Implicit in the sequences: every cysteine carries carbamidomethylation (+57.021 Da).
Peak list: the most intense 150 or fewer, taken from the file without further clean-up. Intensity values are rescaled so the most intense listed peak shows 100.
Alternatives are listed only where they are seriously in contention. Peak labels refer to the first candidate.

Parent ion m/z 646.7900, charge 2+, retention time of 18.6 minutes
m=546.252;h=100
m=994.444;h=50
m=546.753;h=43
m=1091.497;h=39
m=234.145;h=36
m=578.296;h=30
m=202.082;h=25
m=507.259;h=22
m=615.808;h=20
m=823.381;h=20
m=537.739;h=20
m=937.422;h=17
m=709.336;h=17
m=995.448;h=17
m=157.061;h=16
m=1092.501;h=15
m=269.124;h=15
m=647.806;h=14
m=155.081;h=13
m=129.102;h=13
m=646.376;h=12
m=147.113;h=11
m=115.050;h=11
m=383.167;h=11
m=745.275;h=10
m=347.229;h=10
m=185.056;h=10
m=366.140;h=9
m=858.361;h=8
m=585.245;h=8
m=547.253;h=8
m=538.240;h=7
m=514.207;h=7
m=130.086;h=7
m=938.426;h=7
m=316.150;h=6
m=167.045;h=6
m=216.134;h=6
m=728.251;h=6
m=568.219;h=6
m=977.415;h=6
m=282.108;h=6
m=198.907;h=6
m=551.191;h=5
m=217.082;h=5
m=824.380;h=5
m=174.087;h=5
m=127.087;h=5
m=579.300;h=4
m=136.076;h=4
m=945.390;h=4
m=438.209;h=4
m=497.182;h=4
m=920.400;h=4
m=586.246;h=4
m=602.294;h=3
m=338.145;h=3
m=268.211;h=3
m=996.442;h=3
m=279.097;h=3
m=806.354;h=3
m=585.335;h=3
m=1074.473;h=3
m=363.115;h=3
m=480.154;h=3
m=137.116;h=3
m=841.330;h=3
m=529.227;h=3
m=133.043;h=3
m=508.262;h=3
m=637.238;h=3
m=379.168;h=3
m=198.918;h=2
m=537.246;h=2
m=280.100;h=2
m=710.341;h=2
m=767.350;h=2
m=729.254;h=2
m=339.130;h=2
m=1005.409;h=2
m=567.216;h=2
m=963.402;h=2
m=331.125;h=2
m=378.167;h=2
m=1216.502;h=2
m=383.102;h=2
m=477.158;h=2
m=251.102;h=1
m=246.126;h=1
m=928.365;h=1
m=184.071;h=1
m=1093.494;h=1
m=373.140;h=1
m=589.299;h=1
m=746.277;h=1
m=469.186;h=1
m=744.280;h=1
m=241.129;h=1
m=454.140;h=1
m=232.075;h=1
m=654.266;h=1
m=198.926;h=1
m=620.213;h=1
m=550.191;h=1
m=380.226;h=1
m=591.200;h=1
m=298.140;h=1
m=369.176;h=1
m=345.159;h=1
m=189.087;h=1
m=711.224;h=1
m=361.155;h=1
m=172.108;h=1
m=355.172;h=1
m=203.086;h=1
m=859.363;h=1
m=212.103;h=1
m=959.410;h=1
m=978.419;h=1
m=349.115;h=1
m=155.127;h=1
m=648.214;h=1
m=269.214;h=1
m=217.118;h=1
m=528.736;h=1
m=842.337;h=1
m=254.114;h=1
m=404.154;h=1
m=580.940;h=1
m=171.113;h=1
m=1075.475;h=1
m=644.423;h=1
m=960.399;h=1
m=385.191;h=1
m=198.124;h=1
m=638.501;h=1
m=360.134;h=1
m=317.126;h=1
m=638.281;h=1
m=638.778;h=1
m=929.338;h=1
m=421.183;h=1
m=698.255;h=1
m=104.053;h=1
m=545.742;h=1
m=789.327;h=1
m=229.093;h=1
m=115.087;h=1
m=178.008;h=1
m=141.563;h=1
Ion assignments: y1 +K 147.11 | y2 +S 234.15 | y3 +I 347.23 | y4 +C 507.26 | y5 +A 578.30 | y6 +M 709.34 | y6 2+ 355.17 | y7 +N 823.38 | y8 +N 937.42 | y9 +G 994.44 | y10 +P 1091.50 | y10 2+ 546.25 | b2 +SN 202.08 | y1-H2O 129.10 | y1-NH3 130.09 | y2-H2O 216.13 | y2-NH3 217.12 | y7-NH3 806.35 | y8-NH3 920.40 | y9-NH3 977.42 | y10-NH3 1074.47 | y10-H2O 2+ 537.25 | y10-NH3 2+ 537.74 | b2-H2O 184.07 | b2-NH3 185.06 | b3-NH3 282.11 | b4-H2O 338.15 | b4-NH3 339.13 | b6-NH3 567.22 | b7-NH3 698.26 | a2 174.09 | p-NH3 2+ 638.28 | internal PG-CO 127.09 | internal PG 155.08 | internal MA 203.09 | internal NP 212.10 | internal NN 229.09 | internal AC 232.08 | internal NPG 269.12 | internal NMA 317.13 | internal ACI 345.16 | internal NNM 360.13 | internal CIS 361.16 | internal MAC 363.12 | internal NPGN 383.17 | internal NMAC 477.16 | internal PGNNM 514.21 | internal PGNNMA 585.25 | imm M 104.05 | imm C(cam) 133.04 | y4 isotope 508.26 | y10-NH3 2+ isotope 538.24 | y10 2+ isotope 546.75 | y10 2+ 2nd isotope 547.25 | y5 isotope 579.30 | internal PGNNMA isotope 586.25 | p-NH3 2+ isotope 638.78 | y6 isotope 710.34 | y7 isotope 824.38 | y8 isotope 938.43 | y9-NH3 isotope 978.42 | y9 isotope 995.45 | y10-NH3 isotope 1075.48 | y10 isotope 1092.50
Candidate peptides:
#1 SNPGNNMACISK (confidence 0.99)
Modified residues: only the fixed ones
Elemental formula: C50H85N17O19S2
Theoretical neutral mass: 1291.5649 Da
Precursor mass error: +0.4 ppm
Explained intensity: 72%
Backbone bonds with an ion: 10 of 11
Protein: Mitotic checkpoint serine/threonine-protein kinase BUB1 (BUB1, O43683)
Position in protein: 176-187
Protein's organism: Homo sapiens
Neutral mass: 1291.565 Da
Order not fixed by the main ion series: S1-N2

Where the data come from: The biological material was derived from Homo sapiens. Digestion enzyme: trypsin. Spectra were acquired by HCD fragmentation.